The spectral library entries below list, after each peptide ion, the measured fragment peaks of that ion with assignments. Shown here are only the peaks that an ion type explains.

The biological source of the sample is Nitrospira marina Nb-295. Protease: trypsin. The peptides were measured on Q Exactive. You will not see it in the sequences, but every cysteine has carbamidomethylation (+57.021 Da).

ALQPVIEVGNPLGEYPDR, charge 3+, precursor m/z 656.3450
157.132	36	a2
169.132	24	internal PV-28
172.071	5	internal GN
175.118	29	y1
183.148	21	internal PL-28
185.127	28	b2
185.164	12	internal VI-28
197.127	31	internal PV
211.142	9	internal PL
213.085	3	internal PD
213.158	6	internal VI
215.137	3	internal IE-28
242.148	8	internal LQ
243.132	12	internal IE
268.163	3	internal PLG
310.209	13	internal PVI
313.185	21	b3
325.186	3	internal QPV
342.199	6	internal VIE
370.170	15	y3-17
387.196	23	y3
397.205	3	internal PLGE
439.254	24	internal PVIE
473.731	8	y8^2
509.304	3	b5
533.231	3	y4-17
538.317	9	internal PVIEV
550.257	33	y4
622.385	3	b6
679.296	11	y5
736.320	100	y6
751.429	8	b7
849.405	21	y7
929.438	3	y8-17
946.456	58	y8
1021.554	3	b10
1060.498	3	y9
1117.518	17	y10
1118.521	19	y10+i
1216.591	7	y11
1345.621	6	y12
1458.724	9	y13
Match confidence: 0.99